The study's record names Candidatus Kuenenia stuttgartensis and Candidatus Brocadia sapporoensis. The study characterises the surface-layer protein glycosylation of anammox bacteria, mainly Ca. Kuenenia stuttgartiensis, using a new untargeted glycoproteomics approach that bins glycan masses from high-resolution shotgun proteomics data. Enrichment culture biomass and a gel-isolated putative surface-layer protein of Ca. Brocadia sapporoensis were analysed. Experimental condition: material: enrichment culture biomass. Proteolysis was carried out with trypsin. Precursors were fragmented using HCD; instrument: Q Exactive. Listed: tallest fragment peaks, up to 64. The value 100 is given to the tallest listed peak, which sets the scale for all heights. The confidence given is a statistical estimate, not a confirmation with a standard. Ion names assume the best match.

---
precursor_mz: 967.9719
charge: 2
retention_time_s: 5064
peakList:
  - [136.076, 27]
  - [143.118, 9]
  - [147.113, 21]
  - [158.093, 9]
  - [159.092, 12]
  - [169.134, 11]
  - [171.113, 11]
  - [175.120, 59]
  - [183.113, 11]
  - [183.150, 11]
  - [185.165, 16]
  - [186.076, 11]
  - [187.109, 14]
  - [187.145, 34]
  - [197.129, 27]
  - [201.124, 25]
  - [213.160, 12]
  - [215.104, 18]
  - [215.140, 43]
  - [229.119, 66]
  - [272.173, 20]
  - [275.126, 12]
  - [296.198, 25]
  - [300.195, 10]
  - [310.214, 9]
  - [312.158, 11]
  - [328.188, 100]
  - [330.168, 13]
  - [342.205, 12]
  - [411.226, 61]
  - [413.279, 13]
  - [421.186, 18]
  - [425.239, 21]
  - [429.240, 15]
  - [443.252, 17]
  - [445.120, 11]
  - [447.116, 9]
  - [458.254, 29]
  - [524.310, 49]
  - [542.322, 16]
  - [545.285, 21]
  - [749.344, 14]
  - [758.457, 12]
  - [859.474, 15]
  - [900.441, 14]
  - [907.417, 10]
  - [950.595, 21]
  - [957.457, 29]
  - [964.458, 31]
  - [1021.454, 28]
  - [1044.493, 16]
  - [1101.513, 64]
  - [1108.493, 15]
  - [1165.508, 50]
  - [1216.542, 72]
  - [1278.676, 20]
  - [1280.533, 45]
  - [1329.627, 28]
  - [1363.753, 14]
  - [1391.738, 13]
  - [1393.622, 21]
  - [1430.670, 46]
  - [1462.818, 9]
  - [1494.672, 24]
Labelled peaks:
328.188 → b3
1216.542 → y13-CH4SO
229.119 → b2
1101.513 → y12-CH4SO
175.120 → y1
1165.508 → y12
524.310 → b5-H2O
1430.670 → y15-CH4SO
1280.533 → y13
458.254 → y3
957.457 → y10-CH4SO
1329.627 → y14-CH4SO
1021.454 → y10
201.124 → a2
1494.672 → y15
1393.622 → y14
545.285 → y4
443.252 → internal-LTID
542.322 → b5
1044.493 → y11-CH4SO
429.240 → internal-DVLT
1108.493 → y11
749.344 → y6
900.441 → y9-CH4SO
330.168 → internal-TID
159.092 → immonium W
312.158 → internal-TID-H2O
300.195 → a3
907.417 → y8
158.093 → y1-NH3
Peptide: IDVLTIDGSGGGTGM(+15.99)SPWR (confident, 99%)
Formula: C82H131N23O29S
Calculated mass: 1933.9204 Da
Error: +4.6 ppm
Explained intensity: 60%
Bonds covered: 13 of 18
From protein: Glutamate synthase (NADPH) large chain (KsCSTR_11170, Q1PYI0)
Residues: 327-345
Species: Kuenenia stuttgartiensis
Order taken from the database: I1-D2, G12-T13, G14-M15, P17-W18